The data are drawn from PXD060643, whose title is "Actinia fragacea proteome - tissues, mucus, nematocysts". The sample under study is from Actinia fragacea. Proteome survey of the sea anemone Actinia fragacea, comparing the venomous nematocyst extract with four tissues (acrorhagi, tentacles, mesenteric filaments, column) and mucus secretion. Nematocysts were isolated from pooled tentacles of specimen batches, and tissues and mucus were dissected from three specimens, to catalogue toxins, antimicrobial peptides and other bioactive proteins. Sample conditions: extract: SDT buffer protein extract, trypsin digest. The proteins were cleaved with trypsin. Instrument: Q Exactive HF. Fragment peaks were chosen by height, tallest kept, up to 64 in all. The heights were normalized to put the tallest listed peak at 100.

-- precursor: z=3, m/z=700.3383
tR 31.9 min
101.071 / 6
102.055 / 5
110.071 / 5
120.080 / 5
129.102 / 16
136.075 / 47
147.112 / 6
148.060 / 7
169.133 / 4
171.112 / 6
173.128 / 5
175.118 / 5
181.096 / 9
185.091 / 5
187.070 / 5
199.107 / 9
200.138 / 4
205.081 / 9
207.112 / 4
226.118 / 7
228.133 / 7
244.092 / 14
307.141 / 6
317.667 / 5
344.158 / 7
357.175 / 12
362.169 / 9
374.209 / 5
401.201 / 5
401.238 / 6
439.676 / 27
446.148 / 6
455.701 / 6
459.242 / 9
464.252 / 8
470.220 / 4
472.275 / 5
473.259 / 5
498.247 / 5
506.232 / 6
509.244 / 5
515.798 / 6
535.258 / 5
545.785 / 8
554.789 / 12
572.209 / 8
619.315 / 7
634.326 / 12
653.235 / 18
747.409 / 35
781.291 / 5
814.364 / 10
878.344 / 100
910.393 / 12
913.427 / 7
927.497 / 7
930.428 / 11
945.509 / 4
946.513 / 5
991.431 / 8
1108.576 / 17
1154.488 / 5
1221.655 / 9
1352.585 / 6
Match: KPGDHVIPTYIPQC(cam)GEC(cam)K (almost certain)
Modified residues: carbamidomethylation on C14 and carbamidomethylation on C17 | Formula: C91H143N25O28S2 | Theoretical neutral mass: 2097.9976 Da | Intensity explained: 73%
Assignments:
| m/z | ion |
|---|---|
| 101.071 | imm. Q |
| 102.055 | imm. E |
| 110.071 | imm. H |
| 129.102 | y1-H2O |
| 136.075 | imm. Y |
| 147.112 | y1 |
| 171.112 | int PT-CO |
| 181.096 | int PT-H2O |
| 187.070 | int GE |
| 199.107 | int PT |
| 226.118 | int PQ |
| 307.141 | y2 |
| 317.667 | b6++ |
| 344.158 | int PTY-H2O |
| 362.169 | int PTY |
| 374.209 | b7++ |
| 439.676 | y7++ |
| 464.252 | b9-H2O++ |
| 473.259 | b9++ |
| 506.232 | int PGDHV |
| 535.258 | b5 |
| 545.785 | b10-H2O++ |
| 554.789 | b10++ |
| 572.209 | int PQC(cam)GE |
| 619.315 | int PGDHVI |
| 634.326 | b6 |
| 653.235 | y5 |
| 747.409 | b7 |
| 781.291 | y6 |
| 878.344 | y7 |
| 927.497 | b9-H2O |
| 945.509 | b9 |
| 946.513 | b9 isotope |
| 991.431 | y8 |
| 1108.576 | b10 |
| 1154.488 | y9 |
| 1221.655 | b11 |
| 1352.585 | y11 |